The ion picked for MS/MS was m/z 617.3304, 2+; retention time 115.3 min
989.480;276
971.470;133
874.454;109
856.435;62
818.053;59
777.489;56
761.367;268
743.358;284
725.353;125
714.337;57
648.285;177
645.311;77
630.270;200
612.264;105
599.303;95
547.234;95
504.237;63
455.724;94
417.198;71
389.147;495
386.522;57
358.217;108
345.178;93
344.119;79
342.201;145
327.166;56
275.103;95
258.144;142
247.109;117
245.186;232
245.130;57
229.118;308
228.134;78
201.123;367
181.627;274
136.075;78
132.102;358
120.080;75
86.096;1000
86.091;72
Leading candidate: SGLSSDTLLDIL (confident)
Mass error: -3.0 ppm | Bonds covered: 8 of 11 | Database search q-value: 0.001 | Neutral mass: 1232.646 Da | Order not shown by the fragments: S1-L3, S5-D6
Peak identities: 86.10 (Imm-L/I), 201.12 (int(LS)), 132.10 (y1), 229.12 (int(LD)), 743.36 (b8-H2O), 989.48 (b10), 761.37 (b8), 245.19 (y2), 630.27 (b7-H2O), 648.29 (b7), 342.20 (y3-H2O), 258.14 (b3), 971.47 (b10-H2O), 874.45 (b9), 547.23 (b6), 345.18 (b4), 417.20 (int(SDTL)), 856.44 (b9-H2O), 327.17 (b4-H2O)

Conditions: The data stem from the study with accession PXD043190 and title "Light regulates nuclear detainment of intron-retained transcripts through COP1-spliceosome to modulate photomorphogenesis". The sample under study is from Arabidopsis thaliana. Sample conditions: genotype: DCS2 overexpression (YFP tag); treatment: immunoprecipitation bait DCS2 (YFP tag). Proteins were cut into peptides with trypsin. The measurements used Orbitrap Fusion as the mass spectrometer and HCD for fragmentation.